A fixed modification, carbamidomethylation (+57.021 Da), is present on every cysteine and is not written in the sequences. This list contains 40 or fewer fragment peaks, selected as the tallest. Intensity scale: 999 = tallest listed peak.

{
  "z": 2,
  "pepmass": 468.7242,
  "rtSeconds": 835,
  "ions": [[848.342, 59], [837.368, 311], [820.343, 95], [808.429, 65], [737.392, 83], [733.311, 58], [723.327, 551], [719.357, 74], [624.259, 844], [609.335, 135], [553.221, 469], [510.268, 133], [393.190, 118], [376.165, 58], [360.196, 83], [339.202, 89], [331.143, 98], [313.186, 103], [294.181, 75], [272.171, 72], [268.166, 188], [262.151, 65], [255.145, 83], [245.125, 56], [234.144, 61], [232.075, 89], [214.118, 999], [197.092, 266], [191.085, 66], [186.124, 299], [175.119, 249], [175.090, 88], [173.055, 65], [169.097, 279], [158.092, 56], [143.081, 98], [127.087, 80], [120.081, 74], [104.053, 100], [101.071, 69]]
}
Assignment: VNVACMSR (prob. 99%)
Intensity explained: 70% | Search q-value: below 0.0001 | Protein match: PPM-type phosphatase domain-containing protein (CHLRE_01g030200v5, A8HQG8) | Residues: 145-152 | Measured neutral mass: 935.434 Da | Residues the ladder does not order: none
Peak annotations: {"214.118": "b2", "624.259": "y5", "723.327": "y6", "553.221": "y4", "837.368": "y7", "186.124": "a2", "197.092": "b2-NH3", "175.119": "y1", "393.190": "y3", "313.186": "b3", "104.053": "immonium M", "331.143": "VAC internal", "820.343": "y7-NH3", "232.075": "AC internal", "262.151": "y2", "376.165": "y3-NH3", "245.125": "y2-NH3", "158.092": "y1-NH3"}

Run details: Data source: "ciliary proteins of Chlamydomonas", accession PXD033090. The specimen is from Chlamydomonas reinhardtii. Recorded for this sample: strain: 21gr (CC-1690, mt+); genotype: wild type; material: cilia. The proteins were cleaved with trypsin. Run on Q Exactive HF, fragmented with HCD.